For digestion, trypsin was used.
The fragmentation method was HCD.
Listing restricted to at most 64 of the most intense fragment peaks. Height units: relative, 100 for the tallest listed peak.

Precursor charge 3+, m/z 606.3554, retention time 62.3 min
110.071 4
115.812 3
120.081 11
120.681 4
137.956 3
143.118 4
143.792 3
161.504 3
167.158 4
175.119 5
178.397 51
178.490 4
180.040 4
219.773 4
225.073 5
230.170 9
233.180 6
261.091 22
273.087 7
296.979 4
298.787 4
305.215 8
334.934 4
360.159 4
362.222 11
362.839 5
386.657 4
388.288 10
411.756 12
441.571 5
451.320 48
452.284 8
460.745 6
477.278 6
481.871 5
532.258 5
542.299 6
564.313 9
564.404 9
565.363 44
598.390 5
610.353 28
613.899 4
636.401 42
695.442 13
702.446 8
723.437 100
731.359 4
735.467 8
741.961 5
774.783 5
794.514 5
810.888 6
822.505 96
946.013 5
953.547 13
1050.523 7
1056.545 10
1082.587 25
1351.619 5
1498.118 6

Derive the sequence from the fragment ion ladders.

At charge 3+, a precursor m/z of 606.3554 gives a neutral mass of 1816.044 Da.

y series from the C-terminal end, starting value H2O + H+ (19.018):
y1 451.320: +432.302 = K(+304.21)
y2 565.363: +114.043 = N
y3 636.401: +71.038 = A
y4 735.467: +99.066 = V
Subtracting the last y ion from MH+: 1081.58 = a gap that this step does not resolve

b series, read from the N-terminus, beginning at a proton (1.007):
b1 452.284: +451.277 = F with the terminal +304.21
b3 610.353: +158.069 = a gap, perhaps A + S, or G + T
b4 723.437: +113.084 = L/I
b5 822.505: +99.068 = V
b6 953.547: +131.042 = M
b7 1082.587: +129.040 = E

Partial sequence: (+304.21)-F[gap 158.069]LVMEVANK(+304.21). Each L may be isoleucine.

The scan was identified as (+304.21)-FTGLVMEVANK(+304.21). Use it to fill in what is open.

158.069 Da is TG, whose residues add up to 158.069.
The whole peptide comes to 1816.041 Da, against 1816.044 measured.

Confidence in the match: confident
Assignments: 723.437 [b4], 822.505 [b5], 451.320 [y1], 565.363 [y2], 636.401 [y3], 610.353 [b3], 1082.587 [b7], 261.091 [int(ME)], 695.442 [a4], 953.547 [b6], 120.081 [F immonium], 452.284 [b1], 305.215 [cleaved tag], 735.467 [y4], 794.514 [a5], 360.159 [int(VME)]